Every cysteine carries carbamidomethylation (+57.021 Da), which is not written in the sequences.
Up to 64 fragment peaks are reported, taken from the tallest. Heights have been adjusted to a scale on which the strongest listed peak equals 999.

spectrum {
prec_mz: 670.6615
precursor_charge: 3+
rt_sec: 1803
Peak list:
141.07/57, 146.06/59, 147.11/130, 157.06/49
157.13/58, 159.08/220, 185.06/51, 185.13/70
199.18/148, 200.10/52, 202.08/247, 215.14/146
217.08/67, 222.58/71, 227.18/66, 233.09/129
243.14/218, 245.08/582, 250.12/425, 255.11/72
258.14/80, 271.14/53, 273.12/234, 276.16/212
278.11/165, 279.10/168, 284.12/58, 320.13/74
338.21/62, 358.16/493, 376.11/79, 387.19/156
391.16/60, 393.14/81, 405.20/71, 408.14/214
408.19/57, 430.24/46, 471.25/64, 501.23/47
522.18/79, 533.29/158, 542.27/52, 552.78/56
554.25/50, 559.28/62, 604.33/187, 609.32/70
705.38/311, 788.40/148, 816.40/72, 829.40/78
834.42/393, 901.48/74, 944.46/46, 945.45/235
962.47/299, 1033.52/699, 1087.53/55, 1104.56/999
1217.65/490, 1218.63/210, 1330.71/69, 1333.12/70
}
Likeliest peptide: ASNYDELLAAQETAKEEK
Probability: 99%
Elemental formula: C85H136N22O34; Calculated mass: 2008.9589 Da; Precursor mass error: +1.9 ppm; Intensity explained: 85%; Bond coverage: 14 of 17; Species: Sordaria macrospora
Peak assignments: 147.11 y1, 276.16 y2, 405.20 y3, 533.29 y4, 604.33 y5, 705.38 y6, 834.42 y7, 962.47 y8, 1033.52 y9, 1104.56 y10, 552.78 y10^2, 1217.65 y11, 609.32 y11^2, 1330.71 y12, 159.08 b2, 273.12 b3, 258.14 y2-H2O, 387.19 y3-H2O, 816.40 y7-H2O, 944.46 y8-H2O, 945.45 y8-NH3, 1087.53 y10-NH3, 141.07 b2-H2O, 255.11 b3-H2O, 157.13 int(LA-CO), 185.13 int(LA), 199.18 int(LL-CO), 200.10 int(AQ), 202.08 int(SN), 215.14 int(EL-CO), 217.08 int(DE-CO), 227.18 int(LL), 243.14 int(EL), 245.08 int(DE), 250.12 int(NY-CO), 271.14 int(AAQ), 278.11 int(NY), 279.10 int(YD), 358.16 int(DEL), 393.14 int(NYD), 408.14 int(YDE), 471.25 int(DELL), 522.18 int(NYDE)

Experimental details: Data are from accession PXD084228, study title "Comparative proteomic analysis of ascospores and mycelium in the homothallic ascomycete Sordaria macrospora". The biological source of the sample is Sordaria macrospora. The sample: genotype: wild type; medium: SWG medium. The sample was digested using trypsin. Peptides were fragmented with HCD and the spectra were recorded on Q Exactive HF.